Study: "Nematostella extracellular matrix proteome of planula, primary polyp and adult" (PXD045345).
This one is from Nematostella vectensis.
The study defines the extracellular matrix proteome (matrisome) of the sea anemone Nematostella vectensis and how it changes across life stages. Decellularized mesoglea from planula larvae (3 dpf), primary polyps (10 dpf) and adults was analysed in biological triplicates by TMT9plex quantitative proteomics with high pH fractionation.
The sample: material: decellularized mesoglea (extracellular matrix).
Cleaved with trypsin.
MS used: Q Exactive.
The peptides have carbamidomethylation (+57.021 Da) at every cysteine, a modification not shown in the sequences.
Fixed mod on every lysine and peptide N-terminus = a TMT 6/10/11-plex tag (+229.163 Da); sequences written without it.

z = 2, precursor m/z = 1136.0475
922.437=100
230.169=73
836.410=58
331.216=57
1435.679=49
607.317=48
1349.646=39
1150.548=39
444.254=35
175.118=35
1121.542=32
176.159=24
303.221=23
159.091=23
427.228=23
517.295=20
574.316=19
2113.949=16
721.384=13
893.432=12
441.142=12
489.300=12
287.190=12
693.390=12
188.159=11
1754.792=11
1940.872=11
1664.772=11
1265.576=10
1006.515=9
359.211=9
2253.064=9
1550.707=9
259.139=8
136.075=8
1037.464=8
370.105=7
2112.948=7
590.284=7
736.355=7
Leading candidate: TWGFDGLDLDWEYPATR
Posterior probability: 99%
Theoretical neutral mass: 2270.0847 Da
Precursor error: -1.9 ppm
Measured neutral mass: 2270.080 Da
Order not shown by the fragments: P14-T16
Fragment assignments:
mz,ion
175.118,y1
444.254,y4
607.317,y5
736.355,y6
922.437,y7
1037.464,y8
1150.548,y9
1265.576,y10
1435.679,y12
1550.707,y13
1754.792,y15
1940.872,y16
331.216,b1
517.295,b2
574.316,b3
721.384,b4
836.410,b5
893.432,b6
1006.515,b7
1121.542,b8
1349.646,b10
1664.772,b12
259.139,y2-NH3
427.228,y4-NH3
303.221,a1
489.300,a2
693.390,a4
136.075,immonium Y
159.091,immonium W
230.169,tag ion